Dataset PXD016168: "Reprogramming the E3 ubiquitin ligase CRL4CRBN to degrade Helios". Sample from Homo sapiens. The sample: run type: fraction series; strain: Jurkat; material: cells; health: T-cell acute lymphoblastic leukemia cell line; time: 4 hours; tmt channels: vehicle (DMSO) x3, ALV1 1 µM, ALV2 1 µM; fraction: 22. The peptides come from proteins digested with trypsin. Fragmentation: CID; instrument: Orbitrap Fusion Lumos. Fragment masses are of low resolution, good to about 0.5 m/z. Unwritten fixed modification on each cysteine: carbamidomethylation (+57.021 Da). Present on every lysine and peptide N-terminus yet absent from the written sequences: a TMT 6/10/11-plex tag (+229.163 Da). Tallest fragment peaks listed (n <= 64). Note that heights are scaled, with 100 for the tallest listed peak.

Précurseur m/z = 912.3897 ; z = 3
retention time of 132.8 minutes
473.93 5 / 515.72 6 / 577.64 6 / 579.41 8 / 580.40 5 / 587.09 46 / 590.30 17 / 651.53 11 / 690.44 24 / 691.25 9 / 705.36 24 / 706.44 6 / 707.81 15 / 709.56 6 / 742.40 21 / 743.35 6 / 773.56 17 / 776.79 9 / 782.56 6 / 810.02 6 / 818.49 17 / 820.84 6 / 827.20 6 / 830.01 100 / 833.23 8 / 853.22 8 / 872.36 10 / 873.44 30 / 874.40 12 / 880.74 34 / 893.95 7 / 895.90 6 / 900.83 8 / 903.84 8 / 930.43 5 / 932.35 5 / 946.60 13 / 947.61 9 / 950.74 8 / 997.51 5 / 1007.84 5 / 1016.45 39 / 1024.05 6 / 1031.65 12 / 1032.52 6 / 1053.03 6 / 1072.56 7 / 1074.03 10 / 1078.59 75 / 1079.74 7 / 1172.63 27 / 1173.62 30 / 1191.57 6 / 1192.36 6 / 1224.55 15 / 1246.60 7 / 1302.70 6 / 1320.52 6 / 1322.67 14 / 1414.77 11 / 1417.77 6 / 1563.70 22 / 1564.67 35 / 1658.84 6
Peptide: N[Deamidated]SFYMGTCQDEPEQLDDWNR
Probability: 98%
Not ruled out: -
Molecular formula: C113[13C]4H168N29[15N]O42S2; Calculated mass: 2734.1478 Da; Explained intensity: 38%; Bond coverage: 12 of 19; From protein: Nuclear mitotic apparatus protein 1 (NUMA1, Q14980); Organism: Homo sapiens
Marked peaks: 473.93 [y7(2+)], 579.41 [b3], 587.09 [y9(2+)], 590.30 [y4], 651.53 [y10(2+)], 705.36 [y5], 706.44 [y5+i], 742.40 [b4], 743.35 [b4+i], 782.56 [b11(2+)], 818.49 [y6], 873.44 [b5], 874.40 [b5+i], 903.84 [y14(2+)], 930.43 [b6], 946.60 [y7], 947.61 [y7+i], 997.51 [y16(2+)], 1031.65 [b7], 1032.52 [b7+i], 1172.63 [y9], 1173.62 [b8-18], 1191.57 [b8], 1563.70 [b11]